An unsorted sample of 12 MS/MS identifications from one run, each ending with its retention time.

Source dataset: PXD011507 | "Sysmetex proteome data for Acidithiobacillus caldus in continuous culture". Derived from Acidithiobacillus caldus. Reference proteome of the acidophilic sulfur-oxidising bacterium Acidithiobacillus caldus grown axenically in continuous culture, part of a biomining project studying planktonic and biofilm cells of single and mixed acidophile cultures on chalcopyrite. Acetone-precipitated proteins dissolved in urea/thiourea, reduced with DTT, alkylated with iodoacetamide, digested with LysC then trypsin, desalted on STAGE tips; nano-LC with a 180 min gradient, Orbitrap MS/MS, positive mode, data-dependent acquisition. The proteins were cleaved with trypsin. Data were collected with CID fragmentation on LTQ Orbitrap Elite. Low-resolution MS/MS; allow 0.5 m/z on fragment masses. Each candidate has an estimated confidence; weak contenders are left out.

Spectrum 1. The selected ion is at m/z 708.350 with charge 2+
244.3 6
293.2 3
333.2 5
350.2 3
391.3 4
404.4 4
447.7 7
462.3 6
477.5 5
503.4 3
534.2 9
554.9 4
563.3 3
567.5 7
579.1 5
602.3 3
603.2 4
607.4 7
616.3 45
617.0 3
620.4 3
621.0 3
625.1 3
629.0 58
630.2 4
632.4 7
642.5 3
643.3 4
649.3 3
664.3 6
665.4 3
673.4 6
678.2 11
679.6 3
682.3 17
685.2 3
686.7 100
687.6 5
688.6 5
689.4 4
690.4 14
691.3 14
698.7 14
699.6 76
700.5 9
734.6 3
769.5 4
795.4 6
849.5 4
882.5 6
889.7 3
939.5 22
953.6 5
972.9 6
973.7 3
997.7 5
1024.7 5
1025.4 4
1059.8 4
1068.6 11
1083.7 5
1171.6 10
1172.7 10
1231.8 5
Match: AIYEGSLDYASAR 99%
Annotated peaks:
mz,ion
333.2,y3
404.4,y4
682.3,y6
795.4,y7
882.5,y8
939.5,y9
1068.6,y10
616.3,y11 2+
534.2,b5
849.5,b8
664.3,y6-H2O
603.2,b6-H2O
699.6,p-H2O 2+
Recorded at 42.0 min

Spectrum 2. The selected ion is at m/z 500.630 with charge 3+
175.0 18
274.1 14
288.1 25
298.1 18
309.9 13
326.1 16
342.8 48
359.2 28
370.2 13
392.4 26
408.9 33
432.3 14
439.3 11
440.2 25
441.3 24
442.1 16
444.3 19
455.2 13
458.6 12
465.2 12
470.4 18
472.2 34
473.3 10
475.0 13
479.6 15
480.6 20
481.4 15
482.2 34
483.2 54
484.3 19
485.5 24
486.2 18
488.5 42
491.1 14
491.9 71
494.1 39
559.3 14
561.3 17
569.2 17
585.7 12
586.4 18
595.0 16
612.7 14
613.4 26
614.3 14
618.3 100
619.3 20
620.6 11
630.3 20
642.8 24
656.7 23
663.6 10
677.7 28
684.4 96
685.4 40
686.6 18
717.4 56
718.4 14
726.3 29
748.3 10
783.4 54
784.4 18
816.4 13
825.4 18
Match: RVPFLAVVGEREK 99%
Annotated peaks:
mz,ion
432.3,y3
561.3,y4
618.3,y5
717.4,y6
359.2,y6 2+
816.4,y7
408.9,y7 2+
444.3,y8 2+
613.4,b5
684.4,b6
342.8,b6 2+
783.4,b7
392.4,b7 2+
470.4,b9 2+
482.2,b4-H2O
483.2,b4-NH3
484.3,b4-NH3 isotope
619.3,y5 isotope
685.4,b6 isotope
718.4,y6 isotope
784.4,b7 isotope
Recorded at 53.0 min

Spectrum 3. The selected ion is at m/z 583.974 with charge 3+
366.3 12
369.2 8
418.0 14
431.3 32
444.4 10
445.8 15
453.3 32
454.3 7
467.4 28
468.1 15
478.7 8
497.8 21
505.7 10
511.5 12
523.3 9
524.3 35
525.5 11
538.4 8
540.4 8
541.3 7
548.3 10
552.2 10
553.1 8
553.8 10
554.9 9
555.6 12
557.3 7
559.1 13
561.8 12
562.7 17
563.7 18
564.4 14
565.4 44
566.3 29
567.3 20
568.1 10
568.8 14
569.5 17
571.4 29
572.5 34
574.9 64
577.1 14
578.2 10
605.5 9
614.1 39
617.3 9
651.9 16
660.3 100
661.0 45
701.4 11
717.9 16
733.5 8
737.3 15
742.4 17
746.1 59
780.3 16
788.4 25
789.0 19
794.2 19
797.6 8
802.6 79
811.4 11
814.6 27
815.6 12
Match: RTHEPIRNEADNGLK 99%
Annotated peaks:
mz,ion
431.3,y4
617.3,y6
565.4,y10 2+
614.1,y11 2+
797.6,y14 2+
524.3,b4
445.8,b7 2+
660.3,b11 2+
746.1,b13 2+
802.6,b14 2+
525.5,b4 isotope
Recorded at 36.6 min

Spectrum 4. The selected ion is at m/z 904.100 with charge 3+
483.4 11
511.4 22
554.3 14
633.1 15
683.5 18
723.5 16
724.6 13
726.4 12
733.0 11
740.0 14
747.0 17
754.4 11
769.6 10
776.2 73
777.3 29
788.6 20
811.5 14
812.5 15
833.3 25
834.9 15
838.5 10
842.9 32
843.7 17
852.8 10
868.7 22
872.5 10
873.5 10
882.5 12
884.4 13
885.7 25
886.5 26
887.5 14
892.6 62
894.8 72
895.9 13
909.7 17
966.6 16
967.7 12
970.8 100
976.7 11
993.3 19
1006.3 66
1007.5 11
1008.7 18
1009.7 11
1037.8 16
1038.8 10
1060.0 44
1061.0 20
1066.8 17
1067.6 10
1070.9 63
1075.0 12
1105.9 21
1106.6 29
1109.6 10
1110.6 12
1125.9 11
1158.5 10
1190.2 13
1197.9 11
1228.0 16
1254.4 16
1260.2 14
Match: QQGGEAEAFGADVADANAVADLVGAAHR 99%
Annotated peaks:
mz,ion
511.4,y5
723.5,y7
838.5,y8
909.7,y9
1008.7,y10
633.1,y13 2+
833.3,y17 2+
868.7,y18 2+
970.8,y20 2+
1006.3,y21 2+
1070.9,y22 2+
1228.0,y26 2+
754.4,b8-NH3
842.9,b18-H2O 2+
892.6,b19-H2O 2+ or y9-NH3
1009.7,y10 isotope
Recorded at 65.1 min

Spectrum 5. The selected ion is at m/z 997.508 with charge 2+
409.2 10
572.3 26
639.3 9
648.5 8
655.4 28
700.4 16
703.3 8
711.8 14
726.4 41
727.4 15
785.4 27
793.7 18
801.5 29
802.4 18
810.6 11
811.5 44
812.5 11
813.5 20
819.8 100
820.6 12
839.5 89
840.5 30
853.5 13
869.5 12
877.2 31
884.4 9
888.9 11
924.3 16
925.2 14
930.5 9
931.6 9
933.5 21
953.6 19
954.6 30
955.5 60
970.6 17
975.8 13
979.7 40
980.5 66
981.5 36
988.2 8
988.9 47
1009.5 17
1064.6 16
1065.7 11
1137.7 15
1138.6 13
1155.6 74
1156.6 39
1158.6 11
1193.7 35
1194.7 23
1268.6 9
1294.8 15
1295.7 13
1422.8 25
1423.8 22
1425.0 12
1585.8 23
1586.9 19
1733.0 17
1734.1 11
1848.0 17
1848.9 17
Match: LQDNVRIPGAETQYFDK 99%
Annotated peaks:
mz,ion
409.2,y3
572.3,y4
700.4,y5
801.5,y6
930.5,y7
1155.6,y10
1268.6,y11
819.8,y14 2+
877.2,y15 2+
726.4,b6
839.5,b7
1064.6,b10
1193.7,b11
1294.8,b12
1422.8,b13
1585.8,b14
793.7,b14 2+
1733.0,b15
1848.0,b16
1137.7,y10-H2O
811.5,a7
988.9,p-H2O 2+
727.4,b6 isotope
802.4,y6 isotope
840.5,b7 isotope
1065.7,b10 isotope
1156.6,y10 isotope
1194.7,b11 isotope
1295.7,b12 isotope
1423.8,b13 isotope
1586.9,b14 isotope
1734.1,b15 isotope
1848.9,b16 isotope
Recorded at 47.6 min

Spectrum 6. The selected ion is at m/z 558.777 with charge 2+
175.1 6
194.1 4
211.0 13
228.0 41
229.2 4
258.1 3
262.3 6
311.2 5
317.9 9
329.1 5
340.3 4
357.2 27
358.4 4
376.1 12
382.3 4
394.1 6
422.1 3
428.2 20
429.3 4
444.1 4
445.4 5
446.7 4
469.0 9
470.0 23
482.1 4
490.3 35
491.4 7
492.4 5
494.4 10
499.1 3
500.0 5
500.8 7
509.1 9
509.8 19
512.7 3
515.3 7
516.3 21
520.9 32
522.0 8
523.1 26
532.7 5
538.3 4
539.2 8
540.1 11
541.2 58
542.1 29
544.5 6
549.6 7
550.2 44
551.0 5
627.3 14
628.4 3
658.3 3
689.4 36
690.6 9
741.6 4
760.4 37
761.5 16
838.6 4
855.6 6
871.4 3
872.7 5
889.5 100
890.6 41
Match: VQEAQANNSR 99%
Annotated peaks:
mz,ion
175.1,y1
262.3,y2
376.1,y3
490.3,y4
689.4,y6
760.4,y7
889.5,y8
228.0,b2
357.2,b3
428.2,b4
627.3,b6
871.4,y8-H2O
211.0,b2-NH3
340.3,b3-NH3
538.3,b5-H2O
539.2,b5-NH3
329.1,a3
429.3,b4 isotope
491.4,y4 isotope
628.4,b6 isotope
761.5,y7 isotope
890.6,y8 isotope
Recorded at 2.5 min

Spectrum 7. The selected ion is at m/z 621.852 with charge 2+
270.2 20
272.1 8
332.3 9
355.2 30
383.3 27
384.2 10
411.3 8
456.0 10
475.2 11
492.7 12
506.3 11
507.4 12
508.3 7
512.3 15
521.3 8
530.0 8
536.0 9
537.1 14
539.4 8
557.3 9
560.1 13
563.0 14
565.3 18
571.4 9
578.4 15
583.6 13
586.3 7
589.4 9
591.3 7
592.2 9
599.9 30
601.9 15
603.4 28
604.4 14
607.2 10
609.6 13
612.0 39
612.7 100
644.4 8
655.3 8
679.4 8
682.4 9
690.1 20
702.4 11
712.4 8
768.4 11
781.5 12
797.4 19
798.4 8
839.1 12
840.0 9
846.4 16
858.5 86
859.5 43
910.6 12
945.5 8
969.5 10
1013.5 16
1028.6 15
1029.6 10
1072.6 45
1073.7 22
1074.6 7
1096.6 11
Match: ALLVEELEAQK 99%
Annotated peaks:
mz,ion
475.2,y4
846.4,y7
945.5,y8
530.0,y9 2+
586.3,y10 2+
655.3,b6
768.4,b7
1096.6,b10
270.2,a3
612.7,p-H2O 2+
Recorded at 51.5 min

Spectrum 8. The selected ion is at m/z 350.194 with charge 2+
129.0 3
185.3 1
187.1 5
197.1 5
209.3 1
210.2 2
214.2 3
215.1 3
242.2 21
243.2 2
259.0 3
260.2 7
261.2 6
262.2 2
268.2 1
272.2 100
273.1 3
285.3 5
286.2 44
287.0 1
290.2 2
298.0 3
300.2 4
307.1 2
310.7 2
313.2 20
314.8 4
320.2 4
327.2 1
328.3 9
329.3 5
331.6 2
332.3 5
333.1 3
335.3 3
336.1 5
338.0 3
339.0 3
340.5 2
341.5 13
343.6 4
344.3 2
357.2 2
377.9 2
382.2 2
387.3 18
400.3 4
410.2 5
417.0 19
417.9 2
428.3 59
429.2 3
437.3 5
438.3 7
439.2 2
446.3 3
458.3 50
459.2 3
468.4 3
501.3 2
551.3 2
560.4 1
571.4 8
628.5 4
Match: AGLADPR 99%
Annotated peaks:
mz,ion
272.2,y2
387.3,y3
458.3,y4
571.4,y5
286.2,y5 2+
628.5,y6
242.2,b3
313.2,b4
428.3,b5
410.2,b5-H2O
214.2,a3
285.3,a4
400.3,a5
341.5,p-H2O 2+
429.2,b5 isotope
459.2,y4 isotope
Recorded at 23.0 min

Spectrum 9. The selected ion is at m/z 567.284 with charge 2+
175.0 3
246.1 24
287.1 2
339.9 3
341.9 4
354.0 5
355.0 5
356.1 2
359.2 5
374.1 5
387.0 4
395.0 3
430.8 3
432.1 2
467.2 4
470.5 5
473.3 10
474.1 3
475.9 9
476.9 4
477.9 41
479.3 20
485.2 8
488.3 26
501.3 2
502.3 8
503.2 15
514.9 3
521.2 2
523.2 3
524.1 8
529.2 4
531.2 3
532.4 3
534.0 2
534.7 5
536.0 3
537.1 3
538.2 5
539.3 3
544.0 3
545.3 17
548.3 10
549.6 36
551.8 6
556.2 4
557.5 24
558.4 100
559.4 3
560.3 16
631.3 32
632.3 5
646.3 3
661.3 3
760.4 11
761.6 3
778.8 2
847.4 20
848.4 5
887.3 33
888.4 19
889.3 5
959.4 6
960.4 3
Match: SAQSEASNLAR 99%
Annotated peaks:
mz,ion
175.0,y1
246.1,y2
359.2,y3
473.3,y4
560.3,y5
631.3,y6
760.4,y7
847.4,y8
488.3,y9 2+
287.1,b3
374.1,b4
503.2,b5
661.3,b7
959.4,b10
479.3,y9-H2O 2+
485.2,b5-H2O
556.2,b6-H2O
558.4,p-H2O 2+
474.1,y4 isotope
632.3,y6 isotope
761.6,y7 isotope
848.4,y8 isotope
960.4,b10 isotope
Recorded at 26.4 min

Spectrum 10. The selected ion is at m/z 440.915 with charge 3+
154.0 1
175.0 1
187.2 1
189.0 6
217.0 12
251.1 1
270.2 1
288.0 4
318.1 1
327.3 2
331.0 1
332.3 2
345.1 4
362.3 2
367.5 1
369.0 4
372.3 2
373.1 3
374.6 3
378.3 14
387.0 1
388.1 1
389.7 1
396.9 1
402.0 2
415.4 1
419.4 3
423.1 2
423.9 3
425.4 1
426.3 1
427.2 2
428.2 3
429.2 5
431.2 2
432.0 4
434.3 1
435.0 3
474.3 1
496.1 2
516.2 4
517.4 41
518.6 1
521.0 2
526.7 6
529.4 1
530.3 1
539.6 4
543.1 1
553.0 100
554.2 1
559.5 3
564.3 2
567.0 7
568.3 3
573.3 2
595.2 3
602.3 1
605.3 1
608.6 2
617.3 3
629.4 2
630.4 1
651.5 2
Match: SEAPVLAVEHLR 99%
Annotated peaks:
mz,ion
553.0,y10 2+
617.3,y11 2+
217.0,b2
189.0,a2
517.4,y9 2+ or b10 2+
Recorded at 43.6 min

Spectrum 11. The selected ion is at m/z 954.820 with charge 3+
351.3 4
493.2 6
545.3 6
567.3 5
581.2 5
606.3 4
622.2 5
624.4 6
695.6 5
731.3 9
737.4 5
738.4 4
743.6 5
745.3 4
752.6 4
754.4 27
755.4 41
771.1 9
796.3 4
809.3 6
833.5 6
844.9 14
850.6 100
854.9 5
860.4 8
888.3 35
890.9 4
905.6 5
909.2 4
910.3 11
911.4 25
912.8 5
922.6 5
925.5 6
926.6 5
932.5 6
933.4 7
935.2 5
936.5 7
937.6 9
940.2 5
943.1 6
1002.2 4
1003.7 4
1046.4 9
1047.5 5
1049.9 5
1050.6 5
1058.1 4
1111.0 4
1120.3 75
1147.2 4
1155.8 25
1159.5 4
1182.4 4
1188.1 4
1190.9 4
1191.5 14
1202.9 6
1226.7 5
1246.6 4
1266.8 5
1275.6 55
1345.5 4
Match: LSLPAAAPTQPEHFGVSLWEWGGQQR 99%
Annotated peaks:
mz,ion
545.3,y5
731.3,y6
860.4,y7
1046.4,y8
1246.6,y10
1120.3,y19 2+
1155.8,y20 2+
771.1,y20 3+
1191.5,y21 2+
1226.7,y22 2+
850.6,y23 3+
888.3,y24 3+
624.4,b7
1188.1,b22 2+
932.5,b10-H2O
911.4,y25-H2O 3+ or y25-NH3 3+
Recorded at 69.7 min

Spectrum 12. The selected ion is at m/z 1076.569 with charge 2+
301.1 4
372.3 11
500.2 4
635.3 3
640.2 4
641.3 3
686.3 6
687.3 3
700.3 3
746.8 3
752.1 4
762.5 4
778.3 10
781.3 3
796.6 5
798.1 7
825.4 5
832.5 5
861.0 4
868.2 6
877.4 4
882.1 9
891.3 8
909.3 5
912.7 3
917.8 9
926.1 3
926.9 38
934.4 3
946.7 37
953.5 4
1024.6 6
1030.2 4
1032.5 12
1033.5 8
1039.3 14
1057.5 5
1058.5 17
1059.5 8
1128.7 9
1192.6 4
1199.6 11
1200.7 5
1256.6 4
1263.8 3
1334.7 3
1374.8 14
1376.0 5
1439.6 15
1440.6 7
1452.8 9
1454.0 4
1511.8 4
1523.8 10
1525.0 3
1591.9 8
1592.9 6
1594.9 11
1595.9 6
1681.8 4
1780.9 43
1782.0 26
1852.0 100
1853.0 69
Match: MEPAVLHPGPVAGPVAASVAPQG 99%
Annotated peaks:
mz,ion
301.1,y3
372.3,y4
700.3,y8
953.5,y11
1024.6,y12
1374.8,y16
1511.8,y17
946.7,y21 2+
778.3,b7
1128.7,b11
1199.6,b12
1256.6,b13
1452.8,b15
1523.8,b16
1594.9,b17
1681.8,b18
1780.9,b19
1852.0,b20
926.9,b20 2+
1039.3,b22 2+
882.1,b19-H2O 2+
500.2,a5
1200.7,b12 isotope
1454.0,b15 isotope
1525.0,b16 isotope
1595.9,b17 isotope
1782.0,b19 isotope
1853.0,b20 isotope
Recorded at 54.7 min